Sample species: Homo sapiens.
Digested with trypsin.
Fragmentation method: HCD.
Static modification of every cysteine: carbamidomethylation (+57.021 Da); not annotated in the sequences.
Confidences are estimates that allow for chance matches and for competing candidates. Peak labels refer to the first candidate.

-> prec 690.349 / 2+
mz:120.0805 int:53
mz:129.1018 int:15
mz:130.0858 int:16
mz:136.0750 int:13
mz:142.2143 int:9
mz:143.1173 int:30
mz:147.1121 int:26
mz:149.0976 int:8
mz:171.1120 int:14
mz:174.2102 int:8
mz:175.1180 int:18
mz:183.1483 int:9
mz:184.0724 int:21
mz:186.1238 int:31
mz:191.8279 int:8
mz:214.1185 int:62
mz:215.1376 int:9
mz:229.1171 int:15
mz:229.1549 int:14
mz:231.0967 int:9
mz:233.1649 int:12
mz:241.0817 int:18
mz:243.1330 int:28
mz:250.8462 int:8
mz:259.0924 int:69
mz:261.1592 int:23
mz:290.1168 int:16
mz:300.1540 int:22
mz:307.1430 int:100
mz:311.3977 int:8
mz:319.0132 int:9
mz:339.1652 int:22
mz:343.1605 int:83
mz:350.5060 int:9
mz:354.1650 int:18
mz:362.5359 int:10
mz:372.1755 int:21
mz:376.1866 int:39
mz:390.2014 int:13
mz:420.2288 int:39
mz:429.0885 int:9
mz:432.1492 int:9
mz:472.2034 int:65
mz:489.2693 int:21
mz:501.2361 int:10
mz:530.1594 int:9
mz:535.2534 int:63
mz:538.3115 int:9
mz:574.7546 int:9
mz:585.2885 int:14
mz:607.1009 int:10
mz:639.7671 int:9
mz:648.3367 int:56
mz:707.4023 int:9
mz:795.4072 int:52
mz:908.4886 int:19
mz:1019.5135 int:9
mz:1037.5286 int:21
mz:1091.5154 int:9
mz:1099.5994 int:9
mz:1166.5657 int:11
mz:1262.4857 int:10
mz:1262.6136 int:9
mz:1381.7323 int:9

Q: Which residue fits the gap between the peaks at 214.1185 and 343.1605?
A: gap=129.0420; residue=glutamate (E); residue mass=129.0426

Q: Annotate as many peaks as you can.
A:
| m/z | ion |
|---|---|
| 307.1430 | y2 |
| 343.1605 | b3 |
| 259.0924 | internal-EE |
| 472.2034 | b4 |
| 535.2534 | y4 |
| 214.1185 | b2 |
| 648.3367 | y5 |
| 120.0805 | F immonium |
| 795.4072 | y6 |
| 420.2288 | y3 |
| 376.1866 | internal-FLD |
| 186.1238 | a2 |
| 243.1330 | internal-IE |
| 147.1121 | y1 |
| 261.1592 | internal-LF |
| 372.1755 | internal-IEE |
| 489.2693 | internal-LFLD |
| 1037.5286 | y8 |
| 908.4886 | y7 |
| 354.1650 | internal-IEE-18 |
| 241.0817 | internal-EE-18 |
| 290.1168 | y2-17 |
| 130.0858 | y1-17 |
| 129.1018 | y1-18 |
| 229.1171 | internal-LD |
| 585.2885 | b5 |
| 390.2014 | internal-ELF |
| 233.1649 | internal-LF-28 |
| 1166.5657 | y9 |
| 1019.5135 | y8-18 |
| 215.1376 | internal-IE-28 |
| 231.0967 | internal-EE-28 |

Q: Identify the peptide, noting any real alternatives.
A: (carb)-GIEELFLDLCK
ID confidence: 0.99
Runners-up: -